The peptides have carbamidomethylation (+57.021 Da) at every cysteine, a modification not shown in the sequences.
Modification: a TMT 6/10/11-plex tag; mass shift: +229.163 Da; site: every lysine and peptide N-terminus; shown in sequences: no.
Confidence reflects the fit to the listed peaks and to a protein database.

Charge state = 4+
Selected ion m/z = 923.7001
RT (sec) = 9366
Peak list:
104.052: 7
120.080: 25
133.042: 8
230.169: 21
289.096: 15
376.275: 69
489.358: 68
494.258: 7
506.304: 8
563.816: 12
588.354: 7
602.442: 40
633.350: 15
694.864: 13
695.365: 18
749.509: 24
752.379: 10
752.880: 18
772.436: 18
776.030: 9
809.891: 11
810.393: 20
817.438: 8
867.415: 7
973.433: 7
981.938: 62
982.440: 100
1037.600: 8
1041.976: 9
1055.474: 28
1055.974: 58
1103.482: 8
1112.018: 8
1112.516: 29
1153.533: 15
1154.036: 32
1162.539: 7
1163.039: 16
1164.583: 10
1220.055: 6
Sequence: YNFKDFDDDNDDFLTMAECQFIIK
Confidence: 0.99
Lower-ranked matches: none
Modified residues: only the fixed ones
Chemical formula: C158[13C]12H250N33[15N]3O51S2
Error: -3.2 ppm
Matched intensity: 85%
Cleavages seen: 14 of 23
Species: Felis catus
Neutral mass: 3690.771 Da
Stretches of unproven order: Y1-K4, F6-D7, N10-D12, M16-E18, C19-Q20
Explained peaks: y1 = 376.275, y2 = 489.358, y3 = 602.442, y4 = 749.509, y6 = 1037.600, b4^2+ = 506.304, b5^2+ = 563.816, b7^2+ = 694.864, b8^2+ = 752.379, b9^2+ = 809.891, b12^2+ = 981.938, b13^2+ = 1055.474, b14^2+ = 1112.018, b15^2+ = 1162.539, b12-17^2+ = 973.433, b15-18^2+ = 1153.533, b15-17^2+ = 1154.036, int(CQ) = 289.096, immonium M = 104.052, immonium F = 120.080, immonium C(cam) = 133.042, tag ion = 230.169, b7^2+ 13C = 695.365, b8^2+ 13C = 752.880, b9^2+ 13C = 810.393, b12^2+ 13C = 982.440, b13^2+ 13C = 1055.974, b15^2+ 13C = 1163.039

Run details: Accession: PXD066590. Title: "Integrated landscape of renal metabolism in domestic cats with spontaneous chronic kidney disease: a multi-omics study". The biological source of the sample is Felis catus. Digestion enzyme: trypsin. Data were collected on Orbitrap Fusion Lumos.